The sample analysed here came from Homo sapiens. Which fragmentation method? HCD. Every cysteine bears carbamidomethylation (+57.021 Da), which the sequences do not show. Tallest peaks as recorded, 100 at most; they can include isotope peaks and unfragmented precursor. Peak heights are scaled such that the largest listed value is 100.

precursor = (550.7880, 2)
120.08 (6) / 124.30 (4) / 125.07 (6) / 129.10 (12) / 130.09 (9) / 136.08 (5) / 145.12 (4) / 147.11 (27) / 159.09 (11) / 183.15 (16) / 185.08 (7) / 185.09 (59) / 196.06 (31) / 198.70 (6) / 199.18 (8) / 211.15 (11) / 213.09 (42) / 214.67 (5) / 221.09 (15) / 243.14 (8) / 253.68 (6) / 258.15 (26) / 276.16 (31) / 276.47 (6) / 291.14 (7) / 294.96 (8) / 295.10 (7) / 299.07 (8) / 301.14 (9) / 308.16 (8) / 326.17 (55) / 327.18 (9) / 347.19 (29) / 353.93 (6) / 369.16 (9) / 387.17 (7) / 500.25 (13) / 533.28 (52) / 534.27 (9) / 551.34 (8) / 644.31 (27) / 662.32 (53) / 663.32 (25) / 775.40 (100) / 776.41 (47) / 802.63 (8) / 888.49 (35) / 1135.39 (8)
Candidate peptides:
#1 DPIIEWAEK (prob. 99%)
Elemental formula: C51H77N11O16; Mass error: +5.9 ppm; Matched intensity: 79%; From protein: ATP synthase mitochondrial F1 complex assembly factor 2 (ATPAF2, Q8N5M1); Location: 159-167; Protein's organism: Homo sapiens; Order taken from the database: D1-P2
Fragment assignments:
  129.10 y1-H2O
  130.09 y1-NH3
  147.11 y1
  159.09 immonium W
  183.15 internal PI-CO
  185.09 a2
  211.15 internal PI
  213.09 b2
  243.14 internal IE
  258.15 y2-H2O
  276.16 y2
  308.16 b3-H2O
  326.17 b3
  327.18 b3+i
  347.19 y3
  369.16 internal EWA-H2O
  387.17 internal EWA
  500.25 internal IEWA
  533.28 y4
  644.31 y5-H2O
  662.32 y5
  663.32 y5+i
  775.40 y6
  776.41 y6+i
  888.49 y7